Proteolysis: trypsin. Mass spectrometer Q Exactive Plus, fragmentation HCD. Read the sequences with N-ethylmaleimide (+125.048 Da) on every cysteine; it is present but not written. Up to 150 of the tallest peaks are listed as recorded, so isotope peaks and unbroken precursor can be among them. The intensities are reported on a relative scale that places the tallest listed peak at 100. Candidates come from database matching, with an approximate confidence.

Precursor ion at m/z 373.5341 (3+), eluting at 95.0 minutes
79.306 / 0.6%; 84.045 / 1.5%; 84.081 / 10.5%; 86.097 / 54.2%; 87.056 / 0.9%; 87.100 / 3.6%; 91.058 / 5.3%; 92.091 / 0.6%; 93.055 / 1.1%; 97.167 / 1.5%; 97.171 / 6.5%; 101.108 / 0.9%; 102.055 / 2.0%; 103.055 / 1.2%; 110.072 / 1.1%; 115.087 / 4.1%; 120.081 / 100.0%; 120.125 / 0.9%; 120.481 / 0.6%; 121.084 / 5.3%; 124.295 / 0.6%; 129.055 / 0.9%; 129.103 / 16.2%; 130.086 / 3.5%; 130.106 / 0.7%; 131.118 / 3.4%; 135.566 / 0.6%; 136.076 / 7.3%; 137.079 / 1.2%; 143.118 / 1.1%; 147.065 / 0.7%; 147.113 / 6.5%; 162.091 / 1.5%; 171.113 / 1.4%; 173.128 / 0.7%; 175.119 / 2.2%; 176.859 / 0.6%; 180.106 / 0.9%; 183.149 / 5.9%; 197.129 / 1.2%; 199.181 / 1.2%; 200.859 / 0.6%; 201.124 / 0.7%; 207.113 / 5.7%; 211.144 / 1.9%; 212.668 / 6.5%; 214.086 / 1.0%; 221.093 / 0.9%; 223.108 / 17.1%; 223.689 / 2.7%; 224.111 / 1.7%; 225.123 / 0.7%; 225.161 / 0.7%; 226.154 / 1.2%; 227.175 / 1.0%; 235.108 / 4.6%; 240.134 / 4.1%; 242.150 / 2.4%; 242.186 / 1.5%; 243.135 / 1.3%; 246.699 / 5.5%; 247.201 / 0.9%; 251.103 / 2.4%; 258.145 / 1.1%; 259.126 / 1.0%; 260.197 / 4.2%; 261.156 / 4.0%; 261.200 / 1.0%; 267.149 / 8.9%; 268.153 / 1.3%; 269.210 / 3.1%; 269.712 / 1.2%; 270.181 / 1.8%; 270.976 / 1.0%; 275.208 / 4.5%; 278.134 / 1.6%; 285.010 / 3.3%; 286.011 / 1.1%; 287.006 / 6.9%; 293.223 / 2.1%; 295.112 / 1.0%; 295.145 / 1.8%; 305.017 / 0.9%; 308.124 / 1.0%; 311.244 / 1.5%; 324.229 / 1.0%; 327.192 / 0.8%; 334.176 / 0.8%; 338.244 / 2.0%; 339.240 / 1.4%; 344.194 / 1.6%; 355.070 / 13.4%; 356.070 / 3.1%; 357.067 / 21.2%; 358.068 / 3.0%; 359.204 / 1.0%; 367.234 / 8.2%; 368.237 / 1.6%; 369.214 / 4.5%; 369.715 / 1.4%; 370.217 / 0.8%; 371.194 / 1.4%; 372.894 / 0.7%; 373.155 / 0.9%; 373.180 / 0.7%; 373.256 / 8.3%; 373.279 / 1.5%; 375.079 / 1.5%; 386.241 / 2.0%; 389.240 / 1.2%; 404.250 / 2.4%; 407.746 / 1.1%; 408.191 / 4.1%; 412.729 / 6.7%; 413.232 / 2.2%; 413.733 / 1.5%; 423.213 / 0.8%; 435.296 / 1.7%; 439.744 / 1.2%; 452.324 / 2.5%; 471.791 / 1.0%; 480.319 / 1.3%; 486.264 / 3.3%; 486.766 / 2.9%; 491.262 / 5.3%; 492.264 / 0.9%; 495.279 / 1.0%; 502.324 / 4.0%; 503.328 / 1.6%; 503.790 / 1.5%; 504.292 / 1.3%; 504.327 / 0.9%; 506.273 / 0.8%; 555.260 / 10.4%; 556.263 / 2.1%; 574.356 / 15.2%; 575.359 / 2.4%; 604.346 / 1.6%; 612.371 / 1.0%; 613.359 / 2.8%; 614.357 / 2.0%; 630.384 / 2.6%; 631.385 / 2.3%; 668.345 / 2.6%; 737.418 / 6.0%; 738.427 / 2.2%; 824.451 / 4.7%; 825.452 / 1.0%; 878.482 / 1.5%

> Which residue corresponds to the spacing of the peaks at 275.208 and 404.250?
A residue mass of 129.043, that of glutamate (E), matches the observed gap of 129.042.

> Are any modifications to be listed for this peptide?
No.

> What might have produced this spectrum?
FFSYGLEKK 99%

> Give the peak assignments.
{"147.113": "y1", "275.208": "y2", "404.250": "y3", "574.356": "y5", "737.418": "y6", "369.214": "y6++", "824.451": "y7", "412.729": "y7++", "486.264": "y8++", "295.145": "b2", "129.103": "y1-H2O", "130.086": "y1-NH3", "386.241": "y3-H2O", "267.149": "a2", "143.118": "int. GL-CO", "171.113": "int. GL", "207.113": "int. FS-CO", "221.093": "int. YG", "223.108": "int. SY-CO", "225.123": "int. LE-H2O", "235.108": "int. FS", "240.134": "int. EK-H2O", "243.135": "int. LE", "251.103": "int. SY", "258.145": "int. EK", "308.124": "int. SYG", "334.176": "int. YGL", "84.045": "imm E-H2O", "84.081": "imm K-NH3", "86.097": "imm L/I", "101.108": "imm K", "102.055": "imm E", "120.081": "imm F", "136.076": "imm Y", "87.100": "imm L/I isotope", "121.084": "imm F isotope", "130.106": "y1-H2O isotope", "137.079": "imm Y isotope", "224.111": "int. SY-CO isotope", "268.153": "a2 isotope", "369.715": "y6++ isotope", "370.217": "y6++ 2nd isotope", "413.232": "y7++ isotope", "413.733": "y7++ 2nd isotope", "486.766": "y8++ isotope", "575.359": "y5 isotope", "738.427": "y6 isotope", "825.452": "y7 isotope"}
Likely interfering peptide: IKPILFM[Oxidation]NK, 3+, precursor 373.89. Ions: b2 242.186, y2 261.156, b3 339.240, y3 408.191, b4 452.324, y4 555.260, y5 668.345, y7 878.482